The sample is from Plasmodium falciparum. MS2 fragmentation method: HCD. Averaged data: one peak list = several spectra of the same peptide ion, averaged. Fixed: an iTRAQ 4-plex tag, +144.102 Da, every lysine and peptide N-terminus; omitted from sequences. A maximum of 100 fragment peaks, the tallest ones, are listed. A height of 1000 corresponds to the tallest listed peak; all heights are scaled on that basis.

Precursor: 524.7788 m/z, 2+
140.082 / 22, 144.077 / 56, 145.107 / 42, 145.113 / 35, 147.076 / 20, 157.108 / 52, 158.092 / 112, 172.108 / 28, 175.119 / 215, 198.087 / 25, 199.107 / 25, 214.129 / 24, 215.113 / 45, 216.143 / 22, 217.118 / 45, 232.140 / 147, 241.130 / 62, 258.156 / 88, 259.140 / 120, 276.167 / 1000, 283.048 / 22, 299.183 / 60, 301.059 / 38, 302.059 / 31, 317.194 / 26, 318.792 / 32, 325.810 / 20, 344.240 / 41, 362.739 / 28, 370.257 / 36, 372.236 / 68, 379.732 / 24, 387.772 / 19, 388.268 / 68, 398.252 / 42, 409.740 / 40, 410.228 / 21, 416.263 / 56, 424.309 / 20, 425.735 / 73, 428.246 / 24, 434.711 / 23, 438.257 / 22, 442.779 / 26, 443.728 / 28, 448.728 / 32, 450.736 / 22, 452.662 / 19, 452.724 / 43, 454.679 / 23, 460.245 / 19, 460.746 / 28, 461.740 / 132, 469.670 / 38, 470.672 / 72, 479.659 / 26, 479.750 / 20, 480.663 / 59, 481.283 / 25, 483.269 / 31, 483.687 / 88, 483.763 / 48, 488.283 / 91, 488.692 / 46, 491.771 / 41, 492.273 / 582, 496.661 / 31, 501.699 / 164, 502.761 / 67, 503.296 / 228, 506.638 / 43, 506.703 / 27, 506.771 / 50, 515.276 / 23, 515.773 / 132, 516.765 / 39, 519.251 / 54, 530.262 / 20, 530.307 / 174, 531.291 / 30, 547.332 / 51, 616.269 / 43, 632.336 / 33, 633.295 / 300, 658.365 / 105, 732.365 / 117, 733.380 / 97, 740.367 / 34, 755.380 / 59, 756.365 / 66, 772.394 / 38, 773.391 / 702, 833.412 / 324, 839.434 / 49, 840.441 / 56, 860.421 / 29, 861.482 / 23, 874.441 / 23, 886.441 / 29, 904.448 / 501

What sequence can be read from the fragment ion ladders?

The uncharged mass of the precursor at m/z 524.7788 (2+) is 1047.543 Da.

Starting from water plus a proton (19.018), the y series reads from the C-terminus:
y1 175.119: +156.101 = R
y2 276.167: +101.048 = T
y4 519.251: +243.084 = a mass that would fit D + Q, or E + N, or G + W
y5 633.295: +114.044 = N
y6 732.365: +99.070 = V
y7 833.412: +101.047 = T
Interval from the last y ion to the full peptide (MH+): 215.14 = A with the terminal +144.10

b series, reading in from the N-terminus, initial value a proton (1.007):
b2 317.194: +316.187 = a mass that would fit A + T, after taking off the terminal +144.10
b3 416.263: +99.069 = V
b4 530.307: +114.044 = N
b5 658.365: +128.058 = Q
b6 773.391: +115.026 = D
b7 874.441: +101.050 = T
From the last b ion to the whole peptide (MH+ - H2O): 156.10 = R

Sequence matched: ATVNQDTR (theoretical mass 1047.543 Da).

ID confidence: 99%
Fragment matches: 145.11 -> whole tag, 157.11 -> y1-H2O+, 158.09 -> y1-NH3+, 175.12 -> y1+, 258.16 -> y2-H2O+, 259.14 -> y2-NH3+, 276.17 -> y2+, 299.18 -> b2-H2O+, 317.19 -> b2+, 388.27 -> a3+, 398.25 -> b3-H2O+, 416.26 -> b3+, 515.77 -> precursor-H2O++, 519.25 -> y4+, 530.31 -> b4+, 616.27 -> y5-NH3+, 633.30 -> y5+, 658.37 -> b5+, 732.37 -> y6+, 733.38 -> y6+ isotope, 755.38 -> b6-H2O+, 756.37 -> b6-NH3+, 773.39 -> b6+, 833.41 -> y7+, 874.44 -> b7+